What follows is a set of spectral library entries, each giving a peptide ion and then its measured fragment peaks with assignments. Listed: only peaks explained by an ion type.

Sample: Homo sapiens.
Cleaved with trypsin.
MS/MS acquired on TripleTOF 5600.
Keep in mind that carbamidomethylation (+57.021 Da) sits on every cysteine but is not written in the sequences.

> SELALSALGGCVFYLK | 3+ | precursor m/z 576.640
• 130.085 → 102 y1-NH3
• 189.086 → 201 a2
• 260.194 → 179 y2
• 272.159 → 112 internal ALS
• 401.196 → 226 b4
• 423.266 → 226 y3
• 514.294 → 179 b5
• 570.342 → 498 y4
• 601.320 → 163 b6
• 654.362 → 295 b7-H2O
• 669.399 → 327 y5
• 672.354 → 291 b7
• 829.435 → 248 y6
• 886.450 → 540 y7
• 943.482 → 1000 y8
• 1056.575 → 181 y9
• 1214.645 → 224 y11
Probability: 99%